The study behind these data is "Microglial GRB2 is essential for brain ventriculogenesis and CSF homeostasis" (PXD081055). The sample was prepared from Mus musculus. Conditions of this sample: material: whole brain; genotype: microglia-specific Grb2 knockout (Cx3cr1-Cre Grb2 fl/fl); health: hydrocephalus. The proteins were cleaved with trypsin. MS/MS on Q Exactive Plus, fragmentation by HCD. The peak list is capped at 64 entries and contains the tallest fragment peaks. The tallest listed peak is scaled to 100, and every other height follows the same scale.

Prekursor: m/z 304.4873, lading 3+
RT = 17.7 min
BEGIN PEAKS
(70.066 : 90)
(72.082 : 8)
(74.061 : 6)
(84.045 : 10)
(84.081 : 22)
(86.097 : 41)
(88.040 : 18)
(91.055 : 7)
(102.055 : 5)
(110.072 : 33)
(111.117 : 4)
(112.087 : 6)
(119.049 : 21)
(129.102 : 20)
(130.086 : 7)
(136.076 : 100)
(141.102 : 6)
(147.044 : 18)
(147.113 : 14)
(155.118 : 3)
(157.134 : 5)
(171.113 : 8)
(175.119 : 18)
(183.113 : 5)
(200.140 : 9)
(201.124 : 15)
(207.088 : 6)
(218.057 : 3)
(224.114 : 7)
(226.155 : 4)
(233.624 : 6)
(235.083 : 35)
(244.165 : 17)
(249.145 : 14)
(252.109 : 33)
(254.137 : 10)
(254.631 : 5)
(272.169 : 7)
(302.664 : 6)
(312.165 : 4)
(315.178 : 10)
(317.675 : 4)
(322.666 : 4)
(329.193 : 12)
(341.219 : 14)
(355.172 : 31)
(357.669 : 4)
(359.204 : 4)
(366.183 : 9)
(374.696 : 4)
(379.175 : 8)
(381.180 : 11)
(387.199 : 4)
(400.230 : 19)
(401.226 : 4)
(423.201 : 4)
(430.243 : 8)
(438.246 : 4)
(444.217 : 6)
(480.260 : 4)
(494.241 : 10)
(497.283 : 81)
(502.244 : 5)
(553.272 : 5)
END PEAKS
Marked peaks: 175.119 y(1) +R, 272.169 y(2) +P, 329.193 y(3) +G, 400.230 y(4) +A, 497.283 y(5) +P, 249.145 y(5)²⁺, 317.675 y(6)²⁺ +H, 374.696 y(7)²⁺ +N, 312.165 y(3)-NH3, 480.260 y(5)-NH3, 366.183 y(7)-NH3²⁺, 224.114 internal NH-CO, 252.109 internal NH, 70.066 P immonium, 110.072 H immonium, 112.087 R-NH3 immonium, 136.076 Y immonium
Best hit: YNHPAGPR
Estimated confidence: 99%
Elemental formula: C40H58N14O11
Precursor error: -1.0 ppm
Share of listed intensity explained: 48%
Bond coverage: 7 of 7
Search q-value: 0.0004
From protein: Mitochondrial pyruvate carrier 2 (Mpc2, Q9D023)
Taxon: Mus musculus
Measured neutral mass: 910.440 Da
Termini: one end was not made by the enzyme